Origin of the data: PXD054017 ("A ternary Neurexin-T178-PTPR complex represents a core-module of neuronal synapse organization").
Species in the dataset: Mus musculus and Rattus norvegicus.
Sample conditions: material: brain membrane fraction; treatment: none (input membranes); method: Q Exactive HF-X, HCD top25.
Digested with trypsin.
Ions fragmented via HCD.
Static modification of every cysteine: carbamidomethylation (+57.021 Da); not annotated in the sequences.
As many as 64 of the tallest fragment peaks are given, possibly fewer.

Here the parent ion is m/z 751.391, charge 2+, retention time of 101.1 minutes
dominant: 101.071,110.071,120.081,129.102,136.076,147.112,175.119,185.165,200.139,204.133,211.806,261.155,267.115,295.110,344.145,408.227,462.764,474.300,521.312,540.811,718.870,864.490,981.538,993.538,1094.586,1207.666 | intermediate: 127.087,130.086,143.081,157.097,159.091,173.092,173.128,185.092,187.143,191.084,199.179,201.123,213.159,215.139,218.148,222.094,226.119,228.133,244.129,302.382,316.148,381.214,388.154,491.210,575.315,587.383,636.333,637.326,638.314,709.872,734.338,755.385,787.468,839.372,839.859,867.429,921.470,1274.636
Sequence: MYLTENYITVVR
Estimated probability: 99%
Modified residues: none
Formula: C68H108N16O20S
Calculated mass: 1500.7647 Da
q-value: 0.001
Order not shown by the fragments: M1-Y2, N6-Y7, T9-V11
Fragment matches: 136.076: immonium Y; 175.119: y1; 267.115: a2; 295.110: b2; 474.300: y4; 587.383: y5; 864.490: y7; 993.538: y8; 1094.586: y9; 1207.666: y10